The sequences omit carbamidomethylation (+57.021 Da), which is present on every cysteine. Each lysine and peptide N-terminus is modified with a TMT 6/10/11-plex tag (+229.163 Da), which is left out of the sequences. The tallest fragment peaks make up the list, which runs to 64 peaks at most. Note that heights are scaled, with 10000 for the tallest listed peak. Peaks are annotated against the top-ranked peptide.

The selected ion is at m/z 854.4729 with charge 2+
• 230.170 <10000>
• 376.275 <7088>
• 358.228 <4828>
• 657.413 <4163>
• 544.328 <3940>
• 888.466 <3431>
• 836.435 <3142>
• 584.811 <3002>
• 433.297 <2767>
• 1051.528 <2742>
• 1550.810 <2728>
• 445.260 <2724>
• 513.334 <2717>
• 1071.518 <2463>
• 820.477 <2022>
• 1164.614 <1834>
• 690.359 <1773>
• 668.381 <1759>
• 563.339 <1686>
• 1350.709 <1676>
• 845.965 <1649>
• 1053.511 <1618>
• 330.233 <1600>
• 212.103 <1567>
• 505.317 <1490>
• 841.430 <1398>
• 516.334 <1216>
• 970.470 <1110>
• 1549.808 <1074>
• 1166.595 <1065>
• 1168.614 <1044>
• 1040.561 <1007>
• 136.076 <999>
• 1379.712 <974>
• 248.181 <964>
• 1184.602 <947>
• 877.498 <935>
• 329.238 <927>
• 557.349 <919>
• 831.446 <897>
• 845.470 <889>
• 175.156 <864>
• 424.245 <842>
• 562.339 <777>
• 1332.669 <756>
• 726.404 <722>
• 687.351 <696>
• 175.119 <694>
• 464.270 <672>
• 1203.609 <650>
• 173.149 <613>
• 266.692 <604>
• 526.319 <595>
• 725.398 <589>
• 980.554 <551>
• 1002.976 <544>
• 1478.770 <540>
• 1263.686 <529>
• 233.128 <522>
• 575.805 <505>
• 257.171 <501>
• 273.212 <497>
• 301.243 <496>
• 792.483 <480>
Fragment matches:
mz,ion
376.275,y1 +K
505.317,y2 +E
668.381,y3 +Y
831.446,y4 +Y
888.466,y5 +G
1051.528,y6 +Y
1164.614,y7 +L
1263.686,y8 +V
1350.709,y9 +S
358.228,b1 +Q
445.260,b2 +S
544.328,b3 +V
657.413,b4 +L
820.477,b5 +Y
877.498,b6 +G
1040.561,b7 +Y
1332.669,b9 +YE
526.319,b3-H2O
330.233,a1
516.334,a3
792.483,a5
845.470,prec-H2O^2
845.965,prec-NH3^2
136.076,imm Y
230.170,cleaved tag
Top hit: QSVLYGYYEK, 99%
Mods: only the fixed ones | Formula: C75[13C]8H124N14[15N]2O22 | Intensity explained: 56% | Bond coverage: 9 of 9 | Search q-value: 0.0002
Likely interfering peptide: YAVYDETIPNPTDENVHK [z=3] - b2 464.270, y2 513.334, b3 563.339, b4 726.404, b5 841.430, b6 970.470, b7 1071.518, y8 1168.614, b8 1184.602, y10 1379.712

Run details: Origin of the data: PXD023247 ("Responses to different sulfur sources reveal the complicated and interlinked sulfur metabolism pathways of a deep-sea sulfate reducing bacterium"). Sampled organism(s): Oceanidesulfovibrio marinus. enzyme=trypsin. Precursors were fragmented using HCD; instrument: Q Exactive Plus.